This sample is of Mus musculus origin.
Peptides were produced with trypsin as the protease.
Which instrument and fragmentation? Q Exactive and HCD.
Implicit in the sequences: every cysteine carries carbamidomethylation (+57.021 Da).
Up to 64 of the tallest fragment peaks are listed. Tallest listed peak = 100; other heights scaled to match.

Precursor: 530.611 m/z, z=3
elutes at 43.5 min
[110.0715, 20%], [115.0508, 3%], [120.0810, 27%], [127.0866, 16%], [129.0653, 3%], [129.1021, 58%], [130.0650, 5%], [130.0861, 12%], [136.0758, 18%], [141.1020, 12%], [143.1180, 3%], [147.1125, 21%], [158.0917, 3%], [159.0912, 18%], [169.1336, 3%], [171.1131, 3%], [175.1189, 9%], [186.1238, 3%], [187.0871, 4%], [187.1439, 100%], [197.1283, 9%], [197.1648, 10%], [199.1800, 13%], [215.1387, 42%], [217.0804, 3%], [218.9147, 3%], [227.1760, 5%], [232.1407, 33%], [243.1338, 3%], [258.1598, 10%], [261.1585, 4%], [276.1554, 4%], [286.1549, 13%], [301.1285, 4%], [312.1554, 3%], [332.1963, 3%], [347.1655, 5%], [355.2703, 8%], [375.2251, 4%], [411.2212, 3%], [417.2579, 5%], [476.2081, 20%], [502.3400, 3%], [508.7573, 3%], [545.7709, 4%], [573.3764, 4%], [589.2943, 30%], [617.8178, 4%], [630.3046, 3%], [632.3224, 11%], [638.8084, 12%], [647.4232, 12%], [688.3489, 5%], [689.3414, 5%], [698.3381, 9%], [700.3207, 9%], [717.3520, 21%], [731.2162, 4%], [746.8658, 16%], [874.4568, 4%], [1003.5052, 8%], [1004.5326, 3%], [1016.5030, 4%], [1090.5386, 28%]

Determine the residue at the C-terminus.
Residue: lysine (K).

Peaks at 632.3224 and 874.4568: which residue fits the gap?
The residue mass of lysine (K) with a diglycine remnant of ubiquitin is 242.1379, which matches the gap of 242.1344.

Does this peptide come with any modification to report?
Yep: a diglycine remnant of ubiquitin on K7.

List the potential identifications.
#1 TLVWSEK(gg)EQVEK: near certain

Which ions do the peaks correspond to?
y1-H2O 129.1021 | y1-NH3 130.0861 | y1 147.1125 | Imm-W 159.0912 | a2 187.1439 | b2-H2O 197.1283 | b2 215.1387 | y2 276.1554 | y3 375.2251 | y8^2+ 545.7709 | y9-NH3^2+ 630.3046 | y5 632.3224 | y9^2+ 638.8084 | y10^2+ 688.3489 | y6 874.4568 | y7 1003.5052 | y8 1090.5386

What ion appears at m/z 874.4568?
At m/z 874.4568 the ion is y6, which denotes the last 6 residues (KEQVEK), charge 1+.